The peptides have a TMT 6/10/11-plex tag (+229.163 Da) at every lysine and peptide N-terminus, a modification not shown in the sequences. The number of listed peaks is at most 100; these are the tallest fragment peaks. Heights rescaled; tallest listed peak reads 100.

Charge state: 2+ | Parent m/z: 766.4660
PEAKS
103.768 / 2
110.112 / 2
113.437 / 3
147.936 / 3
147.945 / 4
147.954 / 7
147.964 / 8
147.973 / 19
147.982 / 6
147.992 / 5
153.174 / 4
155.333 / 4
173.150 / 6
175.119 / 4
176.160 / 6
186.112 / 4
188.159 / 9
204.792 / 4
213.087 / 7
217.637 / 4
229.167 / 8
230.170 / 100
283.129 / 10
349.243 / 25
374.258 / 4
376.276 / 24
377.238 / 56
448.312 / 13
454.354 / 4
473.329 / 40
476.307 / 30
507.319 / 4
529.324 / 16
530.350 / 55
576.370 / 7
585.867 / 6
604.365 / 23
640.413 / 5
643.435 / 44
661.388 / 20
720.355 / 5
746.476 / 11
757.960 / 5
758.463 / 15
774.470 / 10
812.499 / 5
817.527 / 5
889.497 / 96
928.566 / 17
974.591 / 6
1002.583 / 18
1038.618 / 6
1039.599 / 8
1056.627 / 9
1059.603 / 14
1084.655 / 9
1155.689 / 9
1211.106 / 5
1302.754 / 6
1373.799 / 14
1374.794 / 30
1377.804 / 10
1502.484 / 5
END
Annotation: cleaved tag 230.170; a1 349.243; y1 376.276; b1 377.238; a2 448.312; y2 473.329; b2 476.307; y3 530.350; a3 576.370; b3 604.365; y4 643.435; b4 661.388; a5 746.476; y5 758.463; b5 774.470; b6 889.497; y7 928.566; a7 974.591; b7 1002.583; y8-H2O 1038.618; y8-NH3 1039.599; y8 1056.627; b8 1059.603; y9 1155.689
Interpretation: FVQGLDIGPK
Chance of being right: 99%
Other possibilities: none found
Mods: only the fixed ones | Theoretical neutral mass: 1530.9176 Da | Explained intensity: 71% | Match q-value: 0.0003 | Order not shown by the fragments: none

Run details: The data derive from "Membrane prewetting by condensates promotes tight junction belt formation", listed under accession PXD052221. Material from Canis lupus familiaris was analysed. Sample details: strain: MDCK-II. For digestion, trypsin was used. Mass spectrometer: Orbitrap Fusion Lumos.